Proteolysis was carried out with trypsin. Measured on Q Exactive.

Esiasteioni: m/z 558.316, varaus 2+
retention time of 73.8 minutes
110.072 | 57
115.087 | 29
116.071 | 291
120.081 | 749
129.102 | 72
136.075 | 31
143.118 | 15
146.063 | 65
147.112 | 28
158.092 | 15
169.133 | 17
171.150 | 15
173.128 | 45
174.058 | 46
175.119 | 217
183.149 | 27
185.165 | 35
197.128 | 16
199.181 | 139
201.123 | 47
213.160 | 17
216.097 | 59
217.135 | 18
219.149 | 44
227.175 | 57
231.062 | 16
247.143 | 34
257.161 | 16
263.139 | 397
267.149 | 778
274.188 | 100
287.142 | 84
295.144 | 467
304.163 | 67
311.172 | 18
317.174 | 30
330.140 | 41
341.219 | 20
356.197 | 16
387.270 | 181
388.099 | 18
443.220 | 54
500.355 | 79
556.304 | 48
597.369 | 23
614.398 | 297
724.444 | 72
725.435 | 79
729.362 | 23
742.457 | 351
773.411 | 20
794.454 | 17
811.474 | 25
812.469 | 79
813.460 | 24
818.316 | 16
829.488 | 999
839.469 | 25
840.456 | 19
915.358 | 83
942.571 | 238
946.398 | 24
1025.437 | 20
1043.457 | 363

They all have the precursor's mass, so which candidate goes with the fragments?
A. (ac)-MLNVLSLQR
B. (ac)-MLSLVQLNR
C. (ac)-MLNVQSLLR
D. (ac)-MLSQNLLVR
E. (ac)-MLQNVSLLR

It's D: (ac)-MLSQNLLVR.

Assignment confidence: firm, 99%
Fragment annotation: 829.49 y7, 742.46 y6, 614.40 y5, 942.57 y8, 175.12 y1, 387.27 y3, 274.19 y2, 287.14 b2, 725.44 y6-NH3, 500.36 y4, 812.47 y7-NH3, 146.06 a1, 174.06 b1, 330.14 int SQN, 811.47 y7-H2O, 729.36 b6, 597.37 y5-NH3, 341.22 int NLL, 257.16 y2-NH3, 158.09 y1-NH3